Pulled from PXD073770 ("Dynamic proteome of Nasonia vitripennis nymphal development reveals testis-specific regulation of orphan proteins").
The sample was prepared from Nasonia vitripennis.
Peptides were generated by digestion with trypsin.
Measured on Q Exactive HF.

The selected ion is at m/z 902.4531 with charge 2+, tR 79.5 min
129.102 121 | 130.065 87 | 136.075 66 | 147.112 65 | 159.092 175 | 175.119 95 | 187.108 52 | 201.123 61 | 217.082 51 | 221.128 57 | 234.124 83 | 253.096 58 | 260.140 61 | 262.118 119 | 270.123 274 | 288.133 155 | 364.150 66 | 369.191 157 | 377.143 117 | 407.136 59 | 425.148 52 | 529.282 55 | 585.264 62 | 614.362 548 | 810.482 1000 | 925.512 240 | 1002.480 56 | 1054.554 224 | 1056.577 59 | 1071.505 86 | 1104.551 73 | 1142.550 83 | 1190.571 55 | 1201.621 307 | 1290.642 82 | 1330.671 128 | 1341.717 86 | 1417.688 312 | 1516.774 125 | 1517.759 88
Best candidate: WTVSEFEDPVPTGAIR, firm
PTMs: none
Elemental formula: C82H122N20O26
Calculated mass: 1802.8839 Da
Precursor mass error: +4.3 ppm
Stretches of unproven order: W1-T2, P9-V10, P11-I15
What each peak is: y8 = 810.482, y6 = 614.362, y13 = 1417.688, y11 = 1201.621, b2-H2O = 270.123, y9 = 925.512, y10 = 1054.554, imm. W = 159.092, b3-H2O = 369.191, b2 = 288.133, y12 = 1330.671, y14 = 1516.774, y1 = 175.119, internal SEF = 364.150, b5-H2O = 585.264, a2 = 260.140, internal TV = 201.123, internal VS = 187.108, internal SE = 217.082